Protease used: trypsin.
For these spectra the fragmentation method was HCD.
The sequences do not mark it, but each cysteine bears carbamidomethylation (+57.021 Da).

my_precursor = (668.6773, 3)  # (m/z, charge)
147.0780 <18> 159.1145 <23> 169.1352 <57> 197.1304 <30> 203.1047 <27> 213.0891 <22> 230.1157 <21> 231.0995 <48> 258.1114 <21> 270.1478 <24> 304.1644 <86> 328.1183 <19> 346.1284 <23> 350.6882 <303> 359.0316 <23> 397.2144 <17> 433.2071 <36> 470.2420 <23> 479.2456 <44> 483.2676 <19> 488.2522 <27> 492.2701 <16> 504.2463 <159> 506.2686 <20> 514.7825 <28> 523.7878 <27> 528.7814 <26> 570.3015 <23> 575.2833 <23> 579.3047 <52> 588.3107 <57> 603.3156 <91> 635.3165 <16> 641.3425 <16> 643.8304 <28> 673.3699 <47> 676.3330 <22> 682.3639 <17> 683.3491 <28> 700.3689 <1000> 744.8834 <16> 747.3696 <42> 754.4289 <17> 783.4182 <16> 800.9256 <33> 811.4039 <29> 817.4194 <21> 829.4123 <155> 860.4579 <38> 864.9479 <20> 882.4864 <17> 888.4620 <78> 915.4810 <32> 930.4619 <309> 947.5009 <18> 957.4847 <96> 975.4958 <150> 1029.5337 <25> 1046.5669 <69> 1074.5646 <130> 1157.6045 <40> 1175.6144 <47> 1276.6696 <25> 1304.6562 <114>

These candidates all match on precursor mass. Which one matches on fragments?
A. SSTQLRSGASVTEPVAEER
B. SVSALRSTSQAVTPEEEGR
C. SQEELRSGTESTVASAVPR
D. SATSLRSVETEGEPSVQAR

A fits best. Looking at matched b and y ions, we get 21 for A, 0 for B, 0 for C and 1 for D.

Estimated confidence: 99%
Assignments: y2+ at 304.1644, y3+ at 433.2071, y4+ at 504.2463, y5+ at 603.3156, y6+ at 700.3689, y6++ at 350.6882, y7+ at 829.4123, y8+ at 930.4619, y9+ at 1029.5337, y15++ at 800.9256, y16++ at 864.9479, y17++ at 915.4810, b6+ at 673.3699, b8+ at 817.4194, b9+ at 888.4620, b10+ at 975.4958, b10++ at 488.2522, b11+ at 1074.5646, b12+ at 1175.6144, b12++ at 588.3107, b13+ at 1304.6562, y6-H2O+ at 682.3639, y6-NH3+ at 683.3491, y7-H2O+ at 811.4039, y9-H2O++ at 506.2686, b3-H2O+ at 258.1114, b10-H2O+ at 957.4847, b10-H2O++ at 479.2456, b11-H2O++ at 528.7814, b12-H2O+ at 1157.6045, b12-H2O++ at 579.3047, b13-H2O++ at 643.8304, a2+ at 147.0780, a10+ at 947.5009, a11+ at 1046.5669, a13+ at 1276.6696, int(PV-CO) at 169.1352, int(PV) at 197.1304, int(TE-CO) at 203.1047, int(TE-H2O) at 213.0891, int(TQ) at 230.1157, int(TE) at 231.0995, int(EPVA) at 397.2144